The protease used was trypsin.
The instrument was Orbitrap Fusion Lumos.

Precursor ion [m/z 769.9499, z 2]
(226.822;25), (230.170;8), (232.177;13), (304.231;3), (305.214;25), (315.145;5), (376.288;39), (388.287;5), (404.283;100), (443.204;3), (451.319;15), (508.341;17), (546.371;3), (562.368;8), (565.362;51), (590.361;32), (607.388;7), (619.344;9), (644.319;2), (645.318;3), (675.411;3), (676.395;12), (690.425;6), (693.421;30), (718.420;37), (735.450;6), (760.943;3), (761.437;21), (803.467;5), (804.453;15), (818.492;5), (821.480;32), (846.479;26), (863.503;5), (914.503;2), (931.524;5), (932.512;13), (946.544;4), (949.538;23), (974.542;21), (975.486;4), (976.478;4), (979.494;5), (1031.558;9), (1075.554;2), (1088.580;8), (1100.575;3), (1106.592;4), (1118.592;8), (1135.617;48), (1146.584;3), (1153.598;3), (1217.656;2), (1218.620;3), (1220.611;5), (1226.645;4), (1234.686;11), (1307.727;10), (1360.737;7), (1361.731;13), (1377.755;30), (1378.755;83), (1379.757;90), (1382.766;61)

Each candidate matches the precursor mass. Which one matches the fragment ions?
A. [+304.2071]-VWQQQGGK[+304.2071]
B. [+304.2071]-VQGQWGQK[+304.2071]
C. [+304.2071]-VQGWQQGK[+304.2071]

[+304.2071]-VWQQQGGK[+304.2071] (A).

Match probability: 99%
Ions assigned:
* 451.32 = y1+
* 508.34 = y2+
* 565.36 = y3+
* 693.42 = y4+
* 821.48 = y5+
* 949.54 = y6+
* 1135.62 = y7+
* 404.28 = b1+
* 590.36 = b2+
* 718.42 = b3+
* 846.48 = b4+
* 974.54 = b5+
* 1031.56 = b6+
* 1088.58 = b7+
* 675.41 = y4-H2O+
* 676.40 = y4-NH3+
* 804.45 = y5-NH3+
* 932.51 = y6-NH3+
* 1118.59 = y7-NH3+
* 376.29 = a1+
* 562.37 = a2+
* 690.43 = a3+
* 946.54 = a5+
* 760.94 = precursor-H2O++
* 761.44 = precursor-NH3++
* 315.15 = WQ internal
* 443.20 = WQQ internal
* 305.21 = intact tag